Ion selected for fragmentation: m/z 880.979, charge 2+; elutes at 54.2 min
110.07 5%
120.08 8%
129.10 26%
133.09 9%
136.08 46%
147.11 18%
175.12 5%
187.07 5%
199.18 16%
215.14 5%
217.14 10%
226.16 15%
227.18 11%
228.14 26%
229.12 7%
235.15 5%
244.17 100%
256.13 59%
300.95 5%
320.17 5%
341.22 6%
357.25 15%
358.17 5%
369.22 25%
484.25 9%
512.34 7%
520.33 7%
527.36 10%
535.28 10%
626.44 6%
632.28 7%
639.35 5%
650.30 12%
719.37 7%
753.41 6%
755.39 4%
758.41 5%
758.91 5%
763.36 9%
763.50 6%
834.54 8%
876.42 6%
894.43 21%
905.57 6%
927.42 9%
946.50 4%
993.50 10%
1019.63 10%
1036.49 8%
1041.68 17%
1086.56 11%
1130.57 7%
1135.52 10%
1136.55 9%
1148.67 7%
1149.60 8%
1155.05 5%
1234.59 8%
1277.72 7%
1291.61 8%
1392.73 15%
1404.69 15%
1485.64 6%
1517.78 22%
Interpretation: [+27.9949]-NILDEENAAHVGIIPK
Estimated probability: 80%
Neutral mass: 1759.943 Da
Marked peaks:
110.07 5% [immonium H]
120.08 8% [unknown]
129.10 26% [y1-H2O]
133.09 9% [unknown]
136.08 46% [unknown]
147.11 18% [y1]
175.12 5% [unknown]
187.07 5% [unknown]
199.18 16% [internal IL-CO]
215.14 5% [unknown]
217.14 10% [unknown]
226.16 15% [y2-H2O]
227.18 11% [internal IL]
228.14 26% [a2]
229.12 7% [internal LD]
235.15 5% [unknown]
244.17 100% [y2]
256.13 59% [b2]
300.95 5% [unknown]
320.17 5% [unknown]
341.22 6% [a3]
357.25 15% [y3]
358.17 5% [internal LDE]
369.22 25% [b3]
484.25 9% [b4]
512.34 7% [unknown]
520.33 7% [unknown]
527.36 10% [y5]
535.28 10% [unknown]
626.44 6% [y6]
632.28 7% [unknown]
639.35 5% [y12 2+]
650.30 12% [unknown]
719.37 7% [unknown]
753.41 6% [y14 2+]
755.39 4% [unknown]
758.41 5% [unknown]
758.91 5% [unknown]
763.36 9% [unknown]
763.50 6% [y7]
834.54 8% [unknown]
876.42 6% [unknown]
894.43 21% [unknown]
905.57 6% [y9]
927.42 9% [b8]
946.50 4% [unknown]
993.50 10% [unknown]
1019.63 10% [unknown]
1036.49 8% [unknown]
1041.68 17% [unknown]
1086.56 11% [unknown]
1130.57 7% [unknown]
1135.52 10% [b10]
1136.55 9% [unknown]
1148.67 7% [y11]
1149.60 8% [unknown]
1155.05 5% [unknown]
1234.59 8% [b11]
1277.72 7% [unknown]
1291.61 8% [b12]
1392.73 15% [y13]
1404.69 15% [b13]
1485.64 6% [unknown]
1517.78 22% [b14]

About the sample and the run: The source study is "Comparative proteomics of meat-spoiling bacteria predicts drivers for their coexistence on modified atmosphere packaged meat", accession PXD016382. Proteins were proteolysed with trypsin. Instrument and fragmentation method: Q Exactive HF-X, HCD.